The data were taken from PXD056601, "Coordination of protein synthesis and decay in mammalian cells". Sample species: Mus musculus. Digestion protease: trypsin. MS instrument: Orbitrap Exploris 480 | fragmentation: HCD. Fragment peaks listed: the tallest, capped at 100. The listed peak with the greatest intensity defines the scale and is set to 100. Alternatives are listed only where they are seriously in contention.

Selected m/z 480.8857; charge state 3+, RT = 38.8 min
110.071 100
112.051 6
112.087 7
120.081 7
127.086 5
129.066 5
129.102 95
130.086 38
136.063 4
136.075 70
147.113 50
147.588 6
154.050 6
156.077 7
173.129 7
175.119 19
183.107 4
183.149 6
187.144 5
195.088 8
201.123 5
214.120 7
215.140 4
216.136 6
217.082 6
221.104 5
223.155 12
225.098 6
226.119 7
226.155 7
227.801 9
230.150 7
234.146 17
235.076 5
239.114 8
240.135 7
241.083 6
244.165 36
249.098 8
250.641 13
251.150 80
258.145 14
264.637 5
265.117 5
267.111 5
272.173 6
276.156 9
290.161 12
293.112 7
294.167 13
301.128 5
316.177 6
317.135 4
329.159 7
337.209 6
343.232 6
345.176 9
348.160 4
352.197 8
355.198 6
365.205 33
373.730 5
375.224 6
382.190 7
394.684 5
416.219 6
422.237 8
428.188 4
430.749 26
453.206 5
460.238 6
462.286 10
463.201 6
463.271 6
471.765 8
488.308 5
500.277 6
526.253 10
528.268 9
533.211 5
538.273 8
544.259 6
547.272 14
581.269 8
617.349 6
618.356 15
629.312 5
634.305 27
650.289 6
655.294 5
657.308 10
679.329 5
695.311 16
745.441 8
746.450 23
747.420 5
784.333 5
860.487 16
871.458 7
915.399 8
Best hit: RHAYEEEYESK
Confidence: 0.99
Other candidates: none found
Calculated monoisotopic mass: 1439.6317 Da
Matched intensity: 43%
Cleavages seen: 8 of 10
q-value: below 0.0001
Protein match: Histone-lysine N-methyltransferase SETD2 (Setd2, E9Q5F9)
Position in protein: 1088-1098
Organism: Mus musculus
Measured neutral mass: 1439.635 Da
Peak identities: [(147.113, "y1"), (234.146, "y2"), (526.253, "y4"), (655.294, "y5"), (784.333, "y6"), (294.167, "b2"), (147.588, "b2++"), (365.205, "b3"), (183.107, "b3++"), (528.268, "b4"), (264.637, "b4++"), (657.308, "b5"), (329.159, "b5++"), (915.399, "b7"), (129.102, "y1-H2O"), (130.086, "y1-NH3"), (216.136, "y2-H2O"), (345.176, "y3-H2O"), (276.156, "b2-H2O"), (337.209, "a3"), (500.277, "a4"), (629.312, "a5"), (110.071, "immonium H"), (112.087, "immonium R-NH3"), (136.075, "immonium Y")]
Likely also present: VNKELVEK (2+), giving b2 214.120, y3 375.224, y4 488.308, y5 617.349, y6 745.441